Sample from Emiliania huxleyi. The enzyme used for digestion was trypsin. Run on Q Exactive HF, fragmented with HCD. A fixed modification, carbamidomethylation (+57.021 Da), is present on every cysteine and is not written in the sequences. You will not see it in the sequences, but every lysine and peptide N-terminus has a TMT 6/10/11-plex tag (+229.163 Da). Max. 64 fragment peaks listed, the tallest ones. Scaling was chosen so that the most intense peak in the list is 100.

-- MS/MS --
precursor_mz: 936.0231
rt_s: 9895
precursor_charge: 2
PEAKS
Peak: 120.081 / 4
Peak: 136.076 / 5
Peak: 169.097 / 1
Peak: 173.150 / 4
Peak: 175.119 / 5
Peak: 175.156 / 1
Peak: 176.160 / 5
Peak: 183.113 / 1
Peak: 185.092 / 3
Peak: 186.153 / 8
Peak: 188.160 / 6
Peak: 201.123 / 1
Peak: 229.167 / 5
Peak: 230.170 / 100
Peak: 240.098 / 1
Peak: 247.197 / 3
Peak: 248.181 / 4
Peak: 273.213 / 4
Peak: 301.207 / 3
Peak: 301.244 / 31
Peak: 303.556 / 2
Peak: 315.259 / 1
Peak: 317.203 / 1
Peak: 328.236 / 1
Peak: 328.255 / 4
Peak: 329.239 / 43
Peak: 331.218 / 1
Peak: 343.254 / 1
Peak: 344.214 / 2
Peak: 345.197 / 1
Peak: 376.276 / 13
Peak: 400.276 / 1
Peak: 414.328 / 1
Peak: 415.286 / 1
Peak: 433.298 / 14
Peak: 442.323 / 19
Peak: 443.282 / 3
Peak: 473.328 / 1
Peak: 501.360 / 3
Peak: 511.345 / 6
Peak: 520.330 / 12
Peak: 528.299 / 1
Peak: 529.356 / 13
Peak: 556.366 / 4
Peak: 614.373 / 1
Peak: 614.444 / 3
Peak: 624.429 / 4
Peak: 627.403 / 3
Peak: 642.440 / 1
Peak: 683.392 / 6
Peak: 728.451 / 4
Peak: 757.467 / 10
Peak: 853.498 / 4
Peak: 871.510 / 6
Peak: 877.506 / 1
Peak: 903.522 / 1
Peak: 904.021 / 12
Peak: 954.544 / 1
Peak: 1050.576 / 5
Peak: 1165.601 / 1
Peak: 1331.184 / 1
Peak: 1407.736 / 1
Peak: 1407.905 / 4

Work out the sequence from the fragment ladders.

A neutral mass of 1870.032 Da follows from the precursor at m/z 936.0231 with charge 2+.

y ladder (C-terminus first), start = water + proton (19.018):
y1 376.276: +357.258 = K(+229.16)
y2 433.298: +57.022 = G
y3 520.330: +87.032 = S
y4 683.392: +163.062 = Y
y6 853.498: +170.106 = a gap, perhaps A + V, or G + L/I
From the last y ion up to MH+: 1017.54 = an unresolved gap

b series, reading in from the N-terminus, initial value a proton (1.007):
b1 329.239: +328.232 = V with the terminal +229.16
b2 442.323: +113.084 = L/I
b3 529.356: +87.033 = S
b4 642.440: +113.084 = L/I
b5 757.467: +115.027 = D
b6 871.510: +114.043 = N

b 871.510 plus y 853.498 differs from the neutral mass plus two protons by 147.04 = M(+15.99)

Sequence with mass gaps: VLSLDNM(+15.99)[170.106]YSGK. Each L may be isoleucine.

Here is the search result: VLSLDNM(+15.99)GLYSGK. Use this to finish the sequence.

The gap of 170.106 is GL, calculated 170.106.
The whole peptide comes to 1870.028 Da, against 1870.032 measured.

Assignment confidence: almost certain
Peak labels: 376.276 [y1]; 433.298 [y2]; 520.330 [y3]; 683.392 [y4]; 853.498 [y6]; 329.239 [b1]; 442.323 [b2]; 529.356 [b3]; 642.440 [b4]; 757.467 [b5]; 871.510 [b6]; 415.286 [y2-H2O]; 1050.576 [y8-CH4SO]; 1165.601 [y9-CH4SO]; 511.345 [b3-H2O]; 624.429 [b4-H2O]; 954.544 [b7-CH4SO]; 301.244 [a1]; 414.328 [a2]; 501.360 [a3]; 614.444 [a4]; 904.021 [prec-CH4SO 2+]; 183.113 [internal LS-H2O]; 201.123 [internal LS]; 136.076 [Imm-Y]; 230.170 [cleaved tag]